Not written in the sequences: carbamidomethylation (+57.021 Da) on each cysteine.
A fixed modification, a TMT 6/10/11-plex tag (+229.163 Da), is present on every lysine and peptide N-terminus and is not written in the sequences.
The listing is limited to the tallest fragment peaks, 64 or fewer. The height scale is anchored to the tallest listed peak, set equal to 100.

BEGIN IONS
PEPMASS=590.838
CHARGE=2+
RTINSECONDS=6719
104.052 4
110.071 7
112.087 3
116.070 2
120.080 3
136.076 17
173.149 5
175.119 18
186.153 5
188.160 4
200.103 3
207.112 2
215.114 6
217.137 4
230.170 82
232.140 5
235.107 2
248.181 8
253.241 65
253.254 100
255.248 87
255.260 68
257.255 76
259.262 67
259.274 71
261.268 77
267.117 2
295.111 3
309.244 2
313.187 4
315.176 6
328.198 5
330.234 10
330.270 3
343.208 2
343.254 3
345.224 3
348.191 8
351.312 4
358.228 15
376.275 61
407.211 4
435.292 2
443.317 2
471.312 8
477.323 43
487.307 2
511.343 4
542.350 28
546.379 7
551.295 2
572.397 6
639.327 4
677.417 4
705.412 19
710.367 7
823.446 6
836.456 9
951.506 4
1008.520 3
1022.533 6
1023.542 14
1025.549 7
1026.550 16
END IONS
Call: QLAYMLGR (probable)
Calculated monoisotopic mass: 1179.6637 Da; Protein: 26S proteasome non-ATPase regulatory subunit 2 (MGAL_10B074769, A0A8B6HPY9); Taxon: Mytilus galloprovincialis; Neutral mass: 1179.661 Da
Peak labels:
m/z 104.052: imm M
m/z 112.087: imm R-NH3
m/z 136.076: imm Y
m/z 175.119: y1
m/z 215.114: y2-NH3
m/z 230.170: tag ion
m/z 232.140: y2
m/z 328.198: y3-NH3
m/z 330.234: a1
m/z 345.224: y3
m/z 358.228: b1
m/z 443.317: a2
m/z 471.312: b2
m/z 542.350: b3
m/z 639.327: y5
m/z 677.417: a4
m/z 705.412: b4
m/z 710.367: y6
m/z 823.446: y7
m/z 836.456: b5

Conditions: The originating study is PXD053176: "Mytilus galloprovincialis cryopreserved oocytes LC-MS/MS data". The biological source of the sample is Mytilus galloprovincialis. Recorded for this sample: material: oocytes; multiplexed conditions: seawater control, DMSO 1.5 M, ethylene glycol 1.5 M, each cryoprotectant with flash freezing or monitored slow freezing; fraction: 7. Proteins were proteolysed with trypsin. Mass spectrometer used: LTQ Orbitrap Elite.